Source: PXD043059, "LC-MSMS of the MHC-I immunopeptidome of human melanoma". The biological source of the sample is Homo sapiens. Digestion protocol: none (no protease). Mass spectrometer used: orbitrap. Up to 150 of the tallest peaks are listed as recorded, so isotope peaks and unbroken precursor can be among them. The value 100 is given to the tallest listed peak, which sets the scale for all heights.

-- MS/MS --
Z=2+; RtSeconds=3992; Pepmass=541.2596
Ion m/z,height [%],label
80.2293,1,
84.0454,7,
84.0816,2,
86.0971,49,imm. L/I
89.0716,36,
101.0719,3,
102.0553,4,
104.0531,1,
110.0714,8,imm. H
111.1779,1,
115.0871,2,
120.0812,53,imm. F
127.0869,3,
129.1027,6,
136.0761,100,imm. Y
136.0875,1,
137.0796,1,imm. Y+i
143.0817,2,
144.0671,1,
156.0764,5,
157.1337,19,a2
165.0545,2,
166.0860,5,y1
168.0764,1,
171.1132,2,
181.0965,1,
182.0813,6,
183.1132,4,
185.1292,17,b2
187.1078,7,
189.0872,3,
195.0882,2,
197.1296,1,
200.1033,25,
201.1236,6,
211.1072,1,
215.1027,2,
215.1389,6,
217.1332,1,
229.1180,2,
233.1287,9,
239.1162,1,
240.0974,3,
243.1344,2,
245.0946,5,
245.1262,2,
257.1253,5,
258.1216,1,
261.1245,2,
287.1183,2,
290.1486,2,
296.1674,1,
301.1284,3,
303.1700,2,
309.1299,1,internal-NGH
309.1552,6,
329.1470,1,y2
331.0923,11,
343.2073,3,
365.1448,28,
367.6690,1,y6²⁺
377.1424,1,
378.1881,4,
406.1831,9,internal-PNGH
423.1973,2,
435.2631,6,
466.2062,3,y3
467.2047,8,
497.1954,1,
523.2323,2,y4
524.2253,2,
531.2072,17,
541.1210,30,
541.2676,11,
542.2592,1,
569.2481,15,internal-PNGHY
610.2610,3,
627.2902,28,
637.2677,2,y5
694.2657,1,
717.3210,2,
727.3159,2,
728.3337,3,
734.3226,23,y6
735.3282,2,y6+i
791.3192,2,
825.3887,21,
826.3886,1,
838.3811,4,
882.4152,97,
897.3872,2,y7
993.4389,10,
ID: LAYPNGHYF (confidence 0.99)
Mods: none
Chemical formula: C53H68N12O13
Precursor mass error: +1.6 ppm
Matched intensity: 39%
Cleavages seen: 7 of 8
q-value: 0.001
Source protein: Protein FAM222B (FAM222B, Q8WU58)
Position in protein: 442-450
Taxon: Homo sapiens
Measured neutral mass: 1080.505 Da
Residues the ladder does not order: L1-A2